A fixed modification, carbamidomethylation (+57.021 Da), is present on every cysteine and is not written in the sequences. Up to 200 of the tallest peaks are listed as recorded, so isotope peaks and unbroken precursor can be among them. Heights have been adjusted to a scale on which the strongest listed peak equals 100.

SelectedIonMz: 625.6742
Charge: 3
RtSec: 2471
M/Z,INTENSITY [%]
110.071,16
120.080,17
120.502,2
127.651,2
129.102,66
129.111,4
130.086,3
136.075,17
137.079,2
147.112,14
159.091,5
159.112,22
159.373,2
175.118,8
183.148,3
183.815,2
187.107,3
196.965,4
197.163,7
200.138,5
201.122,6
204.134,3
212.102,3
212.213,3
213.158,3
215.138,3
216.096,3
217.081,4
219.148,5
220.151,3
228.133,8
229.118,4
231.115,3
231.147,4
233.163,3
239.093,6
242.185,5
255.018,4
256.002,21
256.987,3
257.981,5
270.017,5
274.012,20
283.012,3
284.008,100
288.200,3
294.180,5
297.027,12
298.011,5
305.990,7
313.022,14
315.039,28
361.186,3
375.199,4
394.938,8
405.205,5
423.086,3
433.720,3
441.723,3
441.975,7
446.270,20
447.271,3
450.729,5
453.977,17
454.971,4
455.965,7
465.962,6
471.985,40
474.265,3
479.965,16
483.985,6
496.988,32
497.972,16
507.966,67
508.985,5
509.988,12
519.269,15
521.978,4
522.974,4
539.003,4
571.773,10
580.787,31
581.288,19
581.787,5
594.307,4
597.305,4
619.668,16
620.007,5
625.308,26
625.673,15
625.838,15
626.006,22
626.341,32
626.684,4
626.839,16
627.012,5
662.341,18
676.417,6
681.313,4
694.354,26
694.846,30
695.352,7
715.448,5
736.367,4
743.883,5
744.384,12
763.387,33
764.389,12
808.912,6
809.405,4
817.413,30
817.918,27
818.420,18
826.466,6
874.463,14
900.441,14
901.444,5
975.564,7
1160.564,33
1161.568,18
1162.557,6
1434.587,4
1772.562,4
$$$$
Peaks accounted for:
* 175.118 = y1 +R
* 288.200 = y2 +L
* 446.270 = y4 +AS
* 662.341 = y6 +TD
* 763.387 = y7 +T
* 900.441 = y8 +H
* 450.729 = y8(2+)
* 1160.564 = y10 +PY
* 580.787 = y10(2+)
* 694.354 = y13(2+) +GGL
* 743.883 = y14(2+) +V
* 817.413 = y15(2+) +F
* 242.185 = b2 +KI
* 715.448 = b7
* 975.564 = b9 +PY
* 441.723 = y8-18(2+)
* 571.773 = y10-18(2+)
* 808.912 = y15-17(2+)
* 619.668 = precursor-18(3+)
* 625.673 = precursor(3+)
* 228.133 = int GGL
* 361.186 = int FVGG
* 110.071 = imm. H
* 120.080 = imm. F
* 136.075 = imm. Y
* 137.079 = imm. Y+i
* 447.271 = y4+i
* 581.288 = y10(2+)+i
* 581.787 = y10(2+)+2i
* 620.007 = precursor-18(3+)+i
* 626.006 = precursor(3+)+i
* 626.341 = precursor(3+)+2i
* 764.389 = y7+i
* 817.918 = y15(2+)+i
* 818.420 = y15(2+)+2i
* 901.444 = y8+i
* 1161.568 = y10+i
Best hit: KIFVGGLPYHTTDASLR (prob. 0.99)
Mods: none; Monoisotopic mass: 1874.0050 Da; Error: -2.3 ppm; Matched intensity: 37%; Stretches of unproven order: K1-I2, G5-L7, P8-Y9, T12-D13, A14-S15

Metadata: Source organism: Homo sapiens. Method used for fragmentation: HCD.